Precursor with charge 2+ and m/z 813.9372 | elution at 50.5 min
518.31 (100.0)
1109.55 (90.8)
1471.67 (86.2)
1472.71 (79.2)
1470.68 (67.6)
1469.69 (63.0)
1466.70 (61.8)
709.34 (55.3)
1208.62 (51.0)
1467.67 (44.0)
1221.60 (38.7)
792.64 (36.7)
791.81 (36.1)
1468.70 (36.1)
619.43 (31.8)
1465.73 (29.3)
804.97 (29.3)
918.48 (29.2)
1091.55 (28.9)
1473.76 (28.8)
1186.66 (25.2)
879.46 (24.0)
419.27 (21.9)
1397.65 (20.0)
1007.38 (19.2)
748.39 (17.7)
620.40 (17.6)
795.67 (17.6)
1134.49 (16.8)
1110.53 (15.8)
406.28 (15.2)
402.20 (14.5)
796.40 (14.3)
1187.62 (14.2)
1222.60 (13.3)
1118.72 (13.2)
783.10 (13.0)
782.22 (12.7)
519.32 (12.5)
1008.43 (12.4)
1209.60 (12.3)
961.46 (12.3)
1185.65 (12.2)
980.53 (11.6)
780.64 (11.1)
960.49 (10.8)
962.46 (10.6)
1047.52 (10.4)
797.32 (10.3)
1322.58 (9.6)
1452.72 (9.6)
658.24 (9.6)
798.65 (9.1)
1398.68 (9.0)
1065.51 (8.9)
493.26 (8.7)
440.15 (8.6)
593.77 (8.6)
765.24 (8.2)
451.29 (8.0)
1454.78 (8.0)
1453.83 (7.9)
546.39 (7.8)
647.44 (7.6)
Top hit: (tmtpro)-TSSEVATEVPFR
Reliability: 0.99
Mods: a TMTpro tag on the N-terminus; Elemental formula: C65[13C]7H116N16[15N]2O24; Calculated monoisotopic mass: 1625.8585 Da; Explained intensity: 41%; Backbone bonds with an ion: 9 of 11; Protein's organism: Homo sapiens; Observed mass: 1625.860 Da; Specificity: one end was not made by the enzyme; Residues whose order the peaks leave open: V5-A6, P10-F11
Ions assigned:
  518.31 y4
  1109.55 b8
  709.34 b4
  1208.62 b9
  1221.60 y11
  804.97 prec-H2O++
  918.48 y8
  1091.55 b8-H2O
  879.46 b6
  419.27 y3
  748.39 y6
  1134.49 y10
  1110.53 b8 M+1
  406.28 b1
  402.20 y3-NH3
  1222.60 y11 M+1
  519.32 y4 M+1
  1209.60 b9 M+1
  980.53 b7
  1047.52 y9
  1452.72 b11
  493.26 b2
  1453.83 b11 M+1
  647.44 y5

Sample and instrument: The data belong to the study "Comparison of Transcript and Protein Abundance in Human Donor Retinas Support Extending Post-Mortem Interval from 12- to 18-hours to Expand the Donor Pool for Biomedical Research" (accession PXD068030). The biological material was derived from Homo sapiens. Recorded for this sample: material: retina (macular punch inferior to fovea); mixed in multiplex: post-mortem interval 12 h and 18 h, 7 donors; fraction: high pH fraction 20% acetonitrile. Enzyme: trypsin. Fragmentation: CID; instrument: Orbitrap Eclipse. Fragment tolerance: 0.5 m/z.